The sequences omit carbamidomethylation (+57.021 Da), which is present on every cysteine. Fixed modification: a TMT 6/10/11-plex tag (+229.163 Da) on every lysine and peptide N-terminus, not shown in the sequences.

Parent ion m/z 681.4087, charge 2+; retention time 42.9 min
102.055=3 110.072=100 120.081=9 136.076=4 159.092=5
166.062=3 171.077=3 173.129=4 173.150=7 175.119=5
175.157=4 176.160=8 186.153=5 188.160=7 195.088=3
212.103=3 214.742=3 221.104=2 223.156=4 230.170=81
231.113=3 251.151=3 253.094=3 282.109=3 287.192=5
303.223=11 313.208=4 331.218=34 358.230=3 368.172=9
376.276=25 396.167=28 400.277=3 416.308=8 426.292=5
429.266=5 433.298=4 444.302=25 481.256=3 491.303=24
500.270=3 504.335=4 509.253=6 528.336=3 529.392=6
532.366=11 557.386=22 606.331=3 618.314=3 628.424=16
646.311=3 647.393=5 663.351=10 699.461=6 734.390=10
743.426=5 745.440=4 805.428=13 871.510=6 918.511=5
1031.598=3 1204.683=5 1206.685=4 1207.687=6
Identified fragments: 491.303 [y2]; 606.331 [y3]; 663.351 [y4]; 734.390 [y5]; 805.428 [y6]; 918.511 [y7]; 1031.598 [y8]; 331.218 [b1]; 444.302 [b2]; 557.386 [b3]; 628.424 [b4]; 699.461 [b5]; 871.510 [b7]; 426.292 [b2-H2O]; 303.223 [a1]; 416.308 [a2]; 529.392 [a3]; 230.170 [whole tag]
Sequence: TLLAAGDKD
Confidence: firm, 99%
Modifications: only the fixed ones | Molecular formula: C54[13C]8H106N12[15N]2O19 | Theoretical neutral mass: 1360.7968 Da | Mass error: +4.5 ppm | Matched intensity: 46% | Backbone bonds with an ion: 7 of 8 | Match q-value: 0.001 | From protein: Parvalbumin alpha (Pvalb, P32848) | Position in protein: 85-93 | Protein's organism: Mus musculus | Order taken from the database: K8-D9

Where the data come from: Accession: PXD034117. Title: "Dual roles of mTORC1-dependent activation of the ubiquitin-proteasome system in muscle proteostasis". The sample originates from Mus musculus. Conditions of this sample: material: skeletal muscle. Proteins were digested with trypsin. Source instrument: Q Exactive HF.